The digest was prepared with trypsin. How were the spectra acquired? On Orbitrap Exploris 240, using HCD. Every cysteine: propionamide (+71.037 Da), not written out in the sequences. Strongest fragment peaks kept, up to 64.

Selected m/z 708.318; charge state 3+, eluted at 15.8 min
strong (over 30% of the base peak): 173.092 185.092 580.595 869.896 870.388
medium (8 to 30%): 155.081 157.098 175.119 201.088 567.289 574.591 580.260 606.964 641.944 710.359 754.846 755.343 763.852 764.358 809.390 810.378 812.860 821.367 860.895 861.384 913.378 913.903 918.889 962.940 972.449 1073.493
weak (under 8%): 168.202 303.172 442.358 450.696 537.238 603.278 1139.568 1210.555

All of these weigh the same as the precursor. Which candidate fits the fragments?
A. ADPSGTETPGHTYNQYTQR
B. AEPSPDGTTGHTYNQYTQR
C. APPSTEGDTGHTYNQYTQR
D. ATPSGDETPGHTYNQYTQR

B: AEPSPDGTTGHTYNQYTQR. b and y ions matched in the spectrum: 8 for A, 12 for B, 8 for C and 9 for D.

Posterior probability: 99%
Matched peaks:
157.098: PS-CO internal
173.092: a2
175.119: y1
185.092: PS internal
201.088: b2
303.172: y2
567.289: y4
754.846: y13-H2O^2
755.343: y13-NH3^2
763.852: y13^2
764.358: y13^2 iso1
809.390: y6
812.860: y14-NH3^2
821.367: y14^2
860.895: y15-H2O^2
861.384: y15-NH3^2
869.896: y15^2
913.378: b10
972.449: y7
1073.493: y8
1210.555: y9